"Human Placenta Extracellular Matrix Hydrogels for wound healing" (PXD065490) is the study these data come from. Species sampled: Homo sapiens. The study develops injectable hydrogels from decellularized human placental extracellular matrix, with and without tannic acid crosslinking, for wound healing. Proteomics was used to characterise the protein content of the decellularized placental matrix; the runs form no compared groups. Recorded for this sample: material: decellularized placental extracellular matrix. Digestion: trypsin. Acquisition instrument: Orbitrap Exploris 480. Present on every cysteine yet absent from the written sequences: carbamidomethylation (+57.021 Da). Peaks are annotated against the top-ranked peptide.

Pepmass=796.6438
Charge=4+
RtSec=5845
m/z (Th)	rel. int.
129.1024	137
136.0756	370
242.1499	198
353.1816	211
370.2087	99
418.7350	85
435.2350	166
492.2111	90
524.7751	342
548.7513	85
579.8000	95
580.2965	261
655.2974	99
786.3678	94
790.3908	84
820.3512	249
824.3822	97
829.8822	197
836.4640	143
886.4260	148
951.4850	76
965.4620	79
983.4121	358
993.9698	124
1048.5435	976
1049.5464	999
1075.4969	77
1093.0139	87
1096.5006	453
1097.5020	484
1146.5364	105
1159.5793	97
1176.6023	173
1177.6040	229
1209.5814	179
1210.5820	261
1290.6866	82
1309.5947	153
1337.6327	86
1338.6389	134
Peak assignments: 1075.4969: y(10), 1146.5364: y(11) +A, 1309.5947: y(12) +Y, 655.2974: y(12) 2+, 786.3678: y(14) 2+ +YV, 829.8822: y(15) 2+ +S, 886.4260: y(16) 2+ +L, 965.4620: y(18) 2+ +SA, 993.9698: y(19) 2+ +G, 242.1499: b(2) +QL, 370.2087: b(3) +Q, 353.1816: b(3)-NH3, 136.0756: Imm-Y
Suggested sequence: QLQLQGGSGLNTGSALSYVYANHFTEAGGSR (confidence 90%)
PTMs: none | Elemental formula: C137H211N41O47 | Calculated monoisotopic mass: 3182.5381 Da | Precursor mass error: +2.5 ppm | Order taken from the database: Q1-L2, L4-T12, S14-A15, Y18-V19, N22-R31